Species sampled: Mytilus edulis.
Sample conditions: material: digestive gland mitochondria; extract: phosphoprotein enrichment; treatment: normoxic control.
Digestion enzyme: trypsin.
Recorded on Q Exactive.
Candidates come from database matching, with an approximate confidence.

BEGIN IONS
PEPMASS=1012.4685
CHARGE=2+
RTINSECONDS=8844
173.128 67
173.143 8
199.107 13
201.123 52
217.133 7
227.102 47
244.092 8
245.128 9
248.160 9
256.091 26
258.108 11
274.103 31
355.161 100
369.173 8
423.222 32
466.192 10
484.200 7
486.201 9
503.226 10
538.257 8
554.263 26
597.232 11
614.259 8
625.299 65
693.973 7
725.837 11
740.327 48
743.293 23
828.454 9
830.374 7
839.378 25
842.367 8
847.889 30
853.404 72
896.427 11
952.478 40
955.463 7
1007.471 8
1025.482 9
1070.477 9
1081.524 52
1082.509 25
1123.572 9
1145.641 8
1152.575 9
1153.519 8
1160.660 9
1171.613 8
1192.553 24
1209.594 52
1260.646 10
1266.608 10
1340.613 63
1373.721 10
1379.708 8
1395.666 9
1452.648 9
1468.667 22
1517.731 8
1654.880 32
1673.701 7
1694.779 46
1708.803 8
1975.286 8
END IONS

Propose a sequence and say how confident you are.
{"SLEPEQMQEVLDAMFEK": "99%"}

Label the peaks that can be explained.
423.222 [y3]; 554.263 [y4]; 625.299 [y5]; 740.327 [y6]; 853.404 [y7]; 952.478 [y8]; 1081.524 [y9]; 1340.613 [y11]; 1468.667 [y12]; 1694.779 [y14]; 847.889 [y14^2]; 201.123 [b2]; 1192.553 [y10-NH3]; 725.837 [y12-H2O^2]; 839.378 [y14-NH3^2]; 1153.519 [b10-H2O]; 1266.608 [b11-H2O]; 1452.648 [b13-H2O]; 173.128 [a2]; 199.107 [int EP-CO]; 227.102 [int EP]; 258.108 [int EQ]; 355.161 [int PEQ]; 484.200 [int EPEQ]; 486.201 [int PEQM]; 614.259 [int PEQMQ]

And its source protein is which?
PRKAR (MEDL_1603, A0A8S3PWV4), residues 213 to 229 (shared; other genes: 1).

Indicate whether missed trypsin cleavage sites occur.
It has none.

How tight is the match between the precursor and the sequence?
Since the calculated m/z is 1012.4712, the error works out to -2.7 ppm.

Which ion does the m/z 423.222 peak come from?
The peak at m/z 423.222 is assigned to y3, which represents the last 3 residues (FEK), charge 1+.